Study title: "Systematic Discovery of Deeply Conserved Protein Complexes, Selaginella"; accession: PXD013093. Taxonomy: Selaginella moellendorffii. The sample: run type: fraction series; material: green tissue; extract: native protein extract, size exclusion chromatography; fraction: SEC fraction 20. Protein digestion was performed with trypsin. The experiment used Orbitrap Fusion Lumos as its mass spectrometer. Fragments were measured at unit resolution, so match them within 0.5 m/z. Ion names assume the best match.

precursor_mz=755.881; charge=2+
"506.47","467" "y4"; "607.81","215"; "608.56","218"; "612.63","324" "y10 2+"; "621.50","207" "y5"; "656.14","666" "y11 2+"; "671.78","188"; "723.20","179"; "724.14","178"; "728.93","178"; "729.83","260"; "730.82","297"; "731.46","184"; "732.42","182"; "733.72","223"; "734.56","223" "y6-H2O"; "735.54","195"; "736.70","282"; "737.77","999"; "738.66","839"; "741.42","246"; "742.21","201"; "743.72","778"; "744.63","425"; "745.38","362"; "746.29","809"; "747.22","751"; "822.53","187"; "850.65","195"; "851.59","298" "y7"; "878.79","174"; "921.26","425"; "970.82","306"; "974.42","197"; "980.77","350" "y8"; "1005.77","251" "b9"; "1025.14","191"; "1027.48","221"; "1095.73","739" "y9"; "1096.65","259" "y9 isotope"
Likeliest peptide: SLSKDEVMDFIAR
Conf.: confident
PTMs: none
Chemical formula: C65H107N17O22S
Backbone bonds with an ion: 7 of 12